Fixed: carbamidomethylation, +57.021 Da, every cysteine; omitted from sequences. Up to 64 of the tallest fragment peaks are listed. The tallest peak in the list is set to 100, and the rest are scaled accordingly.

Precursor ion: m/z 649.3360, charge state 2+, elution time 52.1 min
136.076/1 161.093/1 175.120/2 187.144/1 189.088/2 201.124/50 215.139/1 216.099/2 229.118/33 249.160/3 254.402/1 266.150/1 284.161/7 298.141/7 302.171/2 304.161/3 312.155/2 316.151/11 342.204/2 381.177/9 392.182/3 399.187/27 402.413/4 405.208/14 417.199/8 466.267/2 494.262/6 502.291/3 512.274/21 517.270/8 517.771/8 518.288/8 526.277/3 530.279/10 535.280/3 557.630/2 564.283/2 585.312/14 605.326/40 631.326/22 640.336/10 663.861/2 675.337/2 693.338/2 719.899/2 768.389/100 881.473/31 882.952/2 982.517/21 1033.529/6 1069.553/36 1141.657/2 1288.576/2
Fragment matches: y1 +R = 175.120 | y2 +E = 304.161 | y3 +T = 405.208 | y4 +L = 518.288 | y5 +S = 605.326 | y6 +Y = 768.389 | y7 +L = 881.473 | y8 +T = 982.517 | y9 +S = 1069.553 | y9(2+) = 535.280 | b2 +DL = 229.118 | b3 +S = 316.151 | b4 +T = 417.199 | b5 +L = 530.279 | b6 +Y = 693.338 | y9-H2O(2+) = 526.277 | b3-H2O = 298.141 | b4-H2O = 399.187 | b5-H2O = 512.274 | b6-H2O = 675.337 | a2 = 201.124 | a5 = 502.291 | p-H2O(2+) = 640.336 | int. ST-CO = 161.093 | int. TL-CO = 187.144 | int. ST = 189.088 | int. TL = 215.139 | int. LST-H2O = 284.161 | int. LST = 302.171 | immonium Y = 136.076
Match: DLSTLYSLTER (almost certain)
Modified residues: none | Molecular formula: C56H92N14O21 | Mass error: +1.0 ppm | Explained intensity: 81% | Taxon: Homo sapiens | Residues the ladder does not order: D1-L2

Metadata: Species: Homo sapiens. Precursor fragmentation: HCD.